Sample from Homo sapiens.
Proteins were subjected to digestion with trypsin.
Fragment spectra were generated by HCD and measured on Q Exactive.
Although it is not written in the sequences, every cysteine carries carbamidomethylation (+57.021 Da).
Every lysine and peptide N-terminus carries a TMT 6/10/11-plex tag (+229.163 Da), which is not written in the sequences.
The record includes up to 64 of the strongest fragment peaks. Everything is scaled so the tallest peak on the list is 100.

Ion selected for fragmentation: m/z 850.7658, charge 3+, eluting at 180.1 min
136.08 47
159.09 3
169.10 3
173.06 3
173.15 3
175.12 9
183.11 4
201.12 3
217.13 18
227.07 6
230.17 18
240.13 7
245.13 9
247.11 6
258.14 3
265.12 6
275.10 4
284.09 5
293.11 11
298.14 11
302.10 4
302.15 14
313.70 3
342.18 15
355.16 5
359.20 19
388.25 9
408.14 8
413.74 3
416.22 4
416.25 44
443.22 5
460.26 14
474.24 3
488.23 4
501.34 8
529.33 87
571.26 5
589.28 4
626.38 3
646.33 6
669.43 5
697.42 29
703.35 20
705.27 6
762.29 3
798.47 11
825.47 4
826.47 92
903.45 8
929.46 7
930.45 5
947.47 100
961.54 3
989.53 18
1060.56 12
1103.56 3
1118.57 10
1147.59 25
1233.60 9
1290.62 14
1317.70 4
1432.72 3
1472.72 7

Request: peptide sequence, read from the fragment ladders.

A neutral mass of 2549.276 Da follows from the precursor at m/z 850.7658 with charge 3+.

In the y series, reading runs from the C-terminus and begins at water plus a proton (19.018):
y1 175.12: +156.10 = R
y3 359.20: +184.08 = a gap that may be P + S (this step gives no order)
y4 460.26: +101.06 = T
y5 646.33: +186.07 = W
y6 703.35: +57.02 = G
y8 947.47: +244.12 = a gap that may be F + P, or L/I + M (this step gives no order)
y9 1060.56: +113.09 = L/I
y10 1147.59: +87.03 = S
y12 1317.70: +170.11 = a gap that may be A + V, or G + L/I (this step gives no order)
y13 1432.72: +115.02 = D
Gap from the last y ion to MH+: 1117.56 = an unread stretch

b ions read from the N-terminal end; the starting point is a proton (1.007):
b1 416.25: +415.24 = W with the terminal +229.16
b2 529.33: +113.08 = L/I
b3 626.38: +97.05 = P
b4 697.42: +71.04 = A
b5 826.47: +129.05 = E
b6 989.53: +163.06 = Y
b7 1118.57: +129.04 = E
b8 1233.60: +115.03 = D
b9 1290.62: +57.02 = G

The complement of y 1147.59 lies 113.08 from b 1290.62: L/I

What the steps support is WLPAEYEDGLSL[244.12 Da]GWT[184.08 Da]R; they leave the rest open. L = Leu or Ile.

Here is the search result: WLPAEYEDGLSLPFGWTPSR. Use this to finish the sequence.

244.12 Da is PF, whose residues add up to 244.121.
184.08 Da is PS, whose residues add up to 184.085.
Peptide mass: 2549.279 Da (calculated).

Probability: 99%
Fragment annotation: y1 (175.12) | y3 (359.20) | y4 (460.26) | y5 (646.33) | y6 (703.35) | y8 (947.47) | y8++ (474.24) | y9 (1060.56) | y10 (1147.59) | y12 (1317.70) | y13 (1432.72) | b1 (416.25) | b2 (529.33) | b3 (626.38) | b4 (697.42) | b5 (826.47) | b6 (989.53) | b7 (1118.57) | b8 (1233.60) | b9 (1290.62) | y3-NH3 (342.18) | y4-NH3 (443.22) | y8-H2O (929.46) | y8-NH3 (930.45) | b11-H2O (1472.72) | a1 (388.25) | a2 (501.34) | a4 (669.43) | a5 (798.47) | a6 (961.54) | int PA (169.10) | int DG (173.06) | int LS-H2O (183.11) | int LS (201.12) | int PF-CO (217.13) | int GLS-H2O (240.13) | int PF (245.13) | int GLS (258.14) | int EY-CO (265.12) | int EY-H2O (275.10) | int EDG-H2O (284.09) | int EY (293.11) | int PAE (298.14) | int EDG (302.10) | int PFG (302.15) | int YED (408.14) | int PFGW (488.23) | int PFGWT (589.28) | int PAEYED (705.27) | Y immonium (136.08) | W immonium (159.09) | tag ion (230.17)